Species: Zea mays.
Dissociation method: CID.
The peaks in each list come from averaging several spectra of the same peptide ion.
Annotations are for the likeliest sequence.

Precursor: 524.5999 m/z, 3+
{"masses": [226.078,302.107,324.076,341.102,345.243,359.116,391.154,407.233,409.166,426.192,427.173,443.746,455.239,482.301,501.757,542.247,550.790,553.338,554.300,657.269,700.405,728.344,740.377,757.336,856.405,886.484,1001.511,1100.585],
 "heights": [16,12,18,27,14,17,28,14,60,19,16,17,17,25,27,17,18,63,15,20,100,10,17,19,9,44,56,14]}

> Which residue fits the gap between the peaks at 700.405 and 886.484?
The gap comes to 186.079. The residue that fits is tryptophan (W), residue mass 186.079.

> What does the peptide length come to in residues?
13 amino acid residues.

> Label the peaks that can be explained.
y(3) at 345.243, y(4) at 482.301, y(5) at 553.338, y(6) at 700.405, y(7) at 886.484, y(7)++ at 443.746, y(8) at 1001.511, y(9) at 1100.585, y(9)++ at 550.790, b(3) at 359.116, b(2)-H2O at 226.078, b(3)-H2O at 341.102, internal-DW at 302.107, internal-AHVV at 407.233, internal-FAHV at 455.239, internal-WFAH at 542.247

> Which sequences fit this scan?
ENDIVDWFAHVVK
Reliability: 0.99

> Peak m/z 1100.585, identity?
The peak at m/z 1100.585 is the ion y(9), which here means the last 9 residues (VDWFAHVVK), charge 1+.

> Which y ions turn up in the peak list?
y3, y4, y5, y6, y7, y8 and y9.

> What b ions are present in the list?
b3.